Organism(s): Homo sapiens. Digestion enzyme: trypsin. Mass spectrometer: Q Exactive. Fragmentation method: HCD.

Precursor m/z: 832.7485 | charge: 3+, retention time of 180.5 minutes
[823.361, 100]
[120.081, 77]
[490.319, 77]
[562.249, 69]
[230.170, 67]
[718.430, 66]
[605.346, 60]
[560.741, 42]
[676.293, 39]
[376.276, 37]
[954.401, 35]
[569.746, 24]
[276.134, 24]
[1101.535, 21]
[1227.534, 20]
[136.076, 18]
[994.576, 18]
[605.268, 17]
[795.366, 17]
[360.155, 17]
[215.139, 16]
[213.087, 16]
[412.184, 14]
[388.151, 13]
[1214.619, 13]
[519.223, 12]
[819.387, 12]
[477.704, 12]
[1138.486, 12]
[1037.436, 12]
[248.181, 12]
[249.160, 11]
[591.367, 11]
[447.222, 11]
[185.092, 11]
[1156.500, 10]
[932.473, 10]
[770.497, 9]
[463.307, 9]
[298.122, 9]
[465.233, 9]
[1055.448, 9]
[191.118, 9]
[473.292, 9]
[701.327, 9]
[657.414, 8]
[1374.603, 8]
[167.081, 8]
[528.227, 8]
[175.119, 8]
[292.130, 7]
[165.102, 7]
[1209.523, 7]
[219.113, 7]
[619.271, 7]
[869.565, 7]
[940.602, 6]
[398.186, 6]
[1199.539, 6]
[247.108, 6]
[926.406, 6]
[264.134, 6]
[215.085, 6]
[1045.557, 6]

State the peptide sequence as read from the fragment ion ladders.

The neutral mass is 2495.224 Da for the 3+ precursor at m/z 832.7485.

y series, C-terminal residue first, counted from water plus a proton (19.018):
y1 376.276: +357.258 = K(+229.16)
y2 490.319: +114.043 = N
y3 605.346: +115.027 = D
y4 718.430: +113.084 = L/I
y6 994.576: +276.146 = a mass that would fit L/I + Y
From the final y ion to the full peptide (MH+): 1501.65 = unidentified residues

The b series goes from the N-terminus, and its starting value is a proton (1.007):
b2 447.222: +446.215 = a mass that would fit C(+57.02) + G, after taking off the terminal +229.16
b3 562.249: +115.027 = tentatively D
b4 619.271: +57.022 = G
b5 676.293: +57.022 = G
b6 823.361: +147.068 = F
b7 954.401: +131.040 = M
b8 1055.448: +101.047 = T
b9 1156.500: +101.052 = T
b10 1227.534: +71.034 = A
b11 1374.603: +147.069 = F

Across the two ladders, b 1374.603 to the complement of y 994.576: 128.06 = Q

So far the sequence reads [446.215 Da][115.027 Da]GGFMTTAFQ[276.146 Da]LDNK[TMT6plex], with masses in place of the unread parts. Any L could be I.

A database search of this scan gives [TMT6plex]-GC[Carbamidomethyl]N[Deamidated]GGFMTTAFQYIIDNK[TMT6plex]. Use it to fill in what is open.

[TMT6plex]-GC[Carbamidomethyl] accounts for the 446.215 gap (calc. 446.215).
N[Deamidated] accounts for the 115.027 gap (calc. 115.027).
YI accounts for the 276.146 gap (calc. 276.147).
The peptide's calculated mass is 2495.223 Da.

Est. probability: 99%
Peaks accounted for:
120.081	immonium F
136.076	immonium Y
191.118	internal AF-CO
219.113	internal AF
230.170	tag ion
264.134	internal QY-CO
276.134	internal FQ
292.130	internal QY
376.276	y1+
447.222	b2+
473.292	y2-NH3+
490.319	y2+
562.249	b3+
605.346	y3+
619.271	b4+
676.293	b5+
718.430	y4+
795.366	a6+
823.361	b6+
926.406	a7+
954.401	b7+
994.576	y6+
1037.436	b8-H2O+
1055.448	b8+
1138.486	b9-H2O+
1156.500	b9+
1199.539	a10+
1209.523	b10-H2O+
1227.534	b10+
1374.603	b11+